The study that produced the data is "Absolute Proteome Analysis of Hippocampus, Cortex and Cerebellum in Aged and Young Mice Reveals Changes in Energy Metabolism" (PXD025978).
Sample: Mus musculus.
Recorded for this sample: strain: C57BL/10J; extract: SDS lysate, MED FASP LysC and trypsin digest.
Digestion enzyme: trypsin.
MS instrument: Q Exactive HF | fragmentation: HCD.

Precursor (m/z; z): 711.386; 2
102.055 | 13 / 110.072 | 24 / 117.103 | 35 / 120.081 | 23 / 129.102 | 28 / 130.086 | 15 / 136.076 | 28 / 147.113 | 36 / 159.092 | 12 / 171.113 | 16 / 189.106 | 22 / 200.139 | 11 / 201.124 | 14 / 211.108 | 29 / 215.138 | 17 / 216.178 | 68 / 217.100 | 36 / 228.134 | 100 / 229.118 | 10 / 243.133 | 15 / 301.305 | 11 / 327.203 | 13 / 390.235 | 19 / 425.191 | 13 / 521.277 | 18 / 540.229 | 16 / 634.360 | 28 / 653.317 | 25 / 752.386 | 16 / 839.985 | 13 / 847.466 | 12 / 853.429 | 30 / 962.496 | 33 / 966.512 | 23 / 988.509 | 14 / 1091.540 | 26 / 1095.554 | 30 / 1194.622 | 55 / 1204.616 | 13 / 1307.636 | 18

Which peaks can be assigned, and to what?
[(228.134, "b2"), (1194.622, "y10"), (147.113, "y1"), (853.429, "y7"), (1095.554, "y9"), (211.108, "b2-NH3"), (136.076, "imm(Y)"), (129.102, "y1-H2O"), (653.317, "y5"), (966.512, "y8"), (215.138, "int LT"), (752.386, "y6"), (540.229, "y4"), (243.133, "int EL"), (130.086, "y1-NH3"), (201.124, "int TV"), (102.055, "imm(E)"), (327.203, "b3"), (200.139, "a2"), (229.118, "int VE")]

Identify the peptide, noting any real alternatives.
1) VQVELTVLDYDK (confidence 90%)
Likely interfering peptide: ICLEDNVLMSGVK (2+), giving b2 217.100, y4 390.235, y5 521.277, y6 634.360, y8 847.466, y9 962.496, y10 1091.540, y11 1204.616, y12 1307.636